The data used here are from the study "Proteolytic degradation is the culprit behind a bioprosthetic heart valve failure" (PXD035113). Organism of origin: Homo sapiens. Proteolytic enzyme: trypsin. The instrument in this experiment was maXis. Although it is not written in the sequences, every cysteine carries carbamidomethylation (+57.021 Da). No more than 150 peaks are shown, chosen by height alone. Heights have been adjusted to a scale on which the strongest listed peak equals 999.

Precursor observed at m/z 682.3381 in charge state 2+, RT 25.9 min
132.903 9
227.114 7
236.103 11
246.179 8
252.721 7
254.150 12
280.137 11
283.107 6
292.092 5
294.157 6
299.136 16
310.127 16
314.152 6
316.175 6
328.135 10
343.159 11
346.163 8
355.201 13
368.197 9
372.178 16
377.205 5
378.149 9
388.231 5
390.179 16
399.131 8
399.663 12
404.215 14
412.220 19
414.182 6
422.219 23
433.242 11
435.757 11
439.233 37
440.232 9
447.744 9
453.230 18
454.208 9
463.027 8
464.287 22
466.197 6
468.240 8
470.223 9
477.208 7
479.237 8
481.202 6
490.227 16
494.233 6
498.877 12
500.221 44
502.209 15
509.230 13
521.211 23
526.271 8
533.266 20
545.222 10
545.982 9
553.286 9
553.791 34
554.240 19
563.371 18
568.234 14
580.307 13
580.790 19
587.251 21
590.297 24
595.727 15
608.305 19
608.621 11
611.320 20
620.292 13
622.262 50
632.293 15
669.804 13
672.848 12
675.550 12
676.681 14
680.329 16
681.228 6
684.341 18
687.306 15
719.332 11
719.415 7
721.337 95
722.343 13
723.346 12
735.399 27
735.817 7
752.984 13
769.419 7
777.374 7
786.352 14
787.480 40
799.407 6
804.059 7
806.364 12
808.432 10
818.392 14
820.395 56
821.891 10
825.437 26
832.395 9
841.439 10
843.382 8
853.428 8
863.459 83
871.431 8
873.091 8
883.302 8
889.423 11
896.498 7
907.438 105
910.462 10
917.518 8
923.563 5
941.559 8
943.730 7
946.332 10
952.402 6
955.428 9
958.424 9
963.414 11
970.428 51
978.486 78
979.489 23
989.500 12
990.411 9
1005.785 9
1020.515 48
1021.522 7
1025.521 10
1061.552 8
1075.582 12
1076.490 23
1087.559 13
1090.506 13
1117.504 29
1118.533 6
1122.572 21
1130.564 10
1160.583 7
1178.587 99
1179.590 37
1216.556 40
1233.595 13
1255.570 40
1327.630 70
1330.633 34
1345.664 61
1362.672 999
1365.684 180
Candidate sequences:
1. GQGTLSVVTMYHA | secure, 99%
Monoisotopic mass: 1362.6602 Da | Matched intensity: 18% | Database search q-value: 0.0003 | From protein: Complement C3 (C3, P01024) | Measured neutral mass: 1362.662 Da | Order not fixed by the main ion series: G1-Q2, G3-T4, H12-A13
Fragment ions: 227.114 y2, 390.179 y3, 521.211 y4, 622.262 y5, 721.337 y6, 820.395 y7, 907.438 y8, 1020.515 y9, 1178.587 y11, 889.423 y8-H2O, 1160.583 y11-H2O, 580.790 y11-H2O^2+, 439.233 b5-H2O, 526.271 b6-H2O, 825.437 b9-H2O, 440.232 b5-H2O isotope, 722.343 y6 isotope, 723.346 y6 2nd isotope, 1021.522 y9 isotope, 1179.590 y11 isotope